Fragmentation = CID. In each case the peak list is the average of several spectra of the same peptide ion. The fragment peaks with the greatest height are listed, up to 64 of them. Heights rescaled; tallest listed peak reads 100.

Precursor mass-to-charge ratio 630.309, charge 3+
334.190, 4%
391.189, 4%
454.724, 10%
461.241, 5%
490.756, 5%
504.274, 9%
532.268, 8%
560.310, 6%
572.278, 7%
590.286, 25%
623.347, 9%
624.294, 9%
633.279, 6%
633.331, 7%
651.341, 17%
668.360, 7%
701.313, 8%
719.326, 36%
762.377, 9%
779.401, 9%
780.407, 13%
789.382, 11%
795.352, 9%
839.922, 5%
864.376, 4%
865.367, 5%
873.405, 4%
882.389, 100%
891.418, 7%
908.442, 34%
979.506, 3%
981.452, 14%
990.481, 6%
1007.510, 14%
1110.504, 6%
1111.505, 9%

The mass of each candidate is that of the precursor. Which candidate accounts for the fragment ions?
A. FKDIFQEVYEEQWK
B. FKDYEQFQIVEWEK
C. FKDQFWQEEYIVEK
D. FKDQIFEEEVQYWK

Candidate A: FKDIFQEVYEEQWK. Matching the b and y ions to the spectrum gives 13 for A, 1 for B, 3 for C and 8 for D.

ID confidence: almost certain, 99%
Ions assigned: [(882.39, "y6"), (719.33, "y5"), (908.44, "b7"), (590.29, "y4"), (651.34, "b5"), (1007.51, "b8"), (981.45, "y7"), (454.72, "b7²⁺"), (504.27, "b4"), (762.38, "b6-NH3"), (624.29, "p-H2O³⁺"), (779.40, "b6"), (623.35, "a5"), (1111.51, "y8 13C"), (701.31, "y5-H2O"), (891.42, "b7-NH3"), (633.33, "b5-H2O"), (572.28, "y4-H2O"), (1110.50, "y8"), (990.48, "b8-NH3"), (461.24, "y3"), (865.37, "y6-NH3"), (391.19, "b3"), (864.38, "y6-H2O"), (979.51, "a8")]